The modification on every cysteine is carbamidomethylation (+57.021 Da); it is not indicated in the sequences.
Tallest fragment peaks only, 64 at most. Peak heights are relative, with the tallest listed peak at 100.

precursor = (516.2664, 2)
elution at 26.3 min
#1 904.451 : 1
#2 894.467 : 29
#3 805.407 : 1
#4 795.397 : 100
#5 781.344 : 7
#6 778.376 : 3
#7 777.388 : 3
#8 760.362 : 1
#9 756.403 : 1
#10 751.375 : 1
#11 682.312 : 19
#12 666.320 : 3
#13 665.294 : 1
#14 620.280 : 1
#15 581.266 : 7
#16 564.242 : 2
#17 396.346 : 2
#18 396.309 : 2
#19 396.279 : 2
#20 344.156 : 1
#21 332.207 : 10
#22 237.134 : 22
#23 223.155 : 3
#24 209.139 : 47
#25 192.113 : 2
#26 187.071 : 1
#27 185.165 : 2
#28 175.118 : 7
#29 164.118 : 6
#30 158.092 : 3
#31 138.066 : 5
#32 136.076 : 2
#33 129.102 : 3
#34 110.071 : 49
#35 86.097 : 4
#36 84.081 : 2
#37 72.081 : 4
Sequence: HVLTGYGER (confidence 0.99)
Mods: none
Elemental formula: C45H70N14O14
Calculated monoisotopic mass: 1030.5196 Da
Precursor mass error: -1.3 ppm
Backbone bonds with an ion: 5 of 8
Residues the ladder does not order: G5-E8
Peak annotations: 72.081 -> immonium V | 86.097 -> immonium L/I | 110.071 -> immonium H | 136.076 -> immonium Y | 158.092 -> y1-NH3 | 175.118 -> y1 | 187.071 -> int(GE) | 209.139 -> a2 | 237.134 -> b2 | 332.207 -> b3-H2O | 344.156 -> y3-NH3 | 564.242 -> y5-NH3 | 581.266 -> y5 | 682.312 -> y6 | 777.388 -> y7-H2O | 778.376 -> y7-NH3 | 795.397 -> y7 | 894.467 -> y8

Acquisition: Sampled organism(s): Schistosoma mansoni. The sample: material: esophageal fragment of adult worm; time: adult, 45 days after mouse infection. The proteins underwent trypsin digestion. Note that the instrument was Q Exactive HF.